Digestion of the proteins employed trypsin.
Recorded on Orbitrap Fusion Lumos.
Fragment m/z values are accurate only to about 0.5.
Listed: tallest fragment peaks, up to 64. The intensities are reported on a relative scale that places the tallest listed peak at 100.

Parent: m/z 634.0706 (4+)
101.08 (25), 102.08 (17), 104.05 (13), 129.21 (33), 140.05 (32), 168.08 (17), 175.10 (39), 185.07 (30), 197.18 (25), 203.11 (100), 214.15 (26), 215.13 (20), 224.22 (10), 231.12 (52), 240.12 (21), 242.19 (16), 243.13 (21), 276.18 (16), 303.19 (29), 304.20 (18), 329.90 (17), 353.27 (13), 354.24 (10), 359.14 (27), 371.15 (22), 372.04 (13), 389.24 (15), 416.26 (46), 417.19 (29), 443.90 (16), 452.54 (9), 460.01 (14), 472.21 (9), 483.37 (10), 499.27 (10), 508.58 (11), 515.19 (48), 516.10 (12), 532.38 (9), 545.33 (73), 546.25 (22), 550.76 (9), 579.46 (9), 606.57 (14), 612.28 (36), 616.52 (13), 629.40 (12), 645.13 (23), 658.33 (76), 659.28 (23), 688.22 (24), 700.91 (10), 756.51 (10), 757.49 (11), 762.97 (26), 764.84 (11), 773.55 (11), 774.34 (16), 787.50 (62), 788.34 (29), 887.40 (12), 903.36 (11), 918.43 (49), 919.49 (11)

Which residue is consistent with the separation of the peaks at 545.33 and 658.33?
The gap amounts to 113.00; the matching residue is leucine or isoleucine (L/I) at residue mass 113.08.

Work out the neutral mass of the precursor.
2532.253 Da, from (m/z − 1.00728) × 4.

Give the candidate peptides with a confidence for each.
* TEQLLDC[+57.0215]KQELEQMEIELKR (high)

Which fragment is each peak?
m/z 175.10: y1
m/z 303.19: y2
m/z 416.26: y3
m/z 545.33: y4
m/z 658.33: y5
m/z 329.90: y5++
m/z 787.50: y6
m/z 918.43: y7
m/z 645.13: y10++
m/z 773.55: y12++
m/z 612.28: y14+++
m/z 231.12: b2
m/z 359.14: b3
m/z 472.21: b4
m/z 203.11: a2
m/z 104.05: Imm-M
m/z 546.25: y4 13C
m/z 659.28: y5 13C
m/z 788.34: y6 13C
m/z 919.49: y7 13C

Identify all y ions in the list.
y1, y2, y3, y4, y5, y6, y7, y10, y12 and y14.

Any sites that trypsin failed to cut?
missed=2; after K8 and K19.

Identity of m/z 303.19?
m/z 303.19, ion y2, the last 2 residues (KR), charge 1+.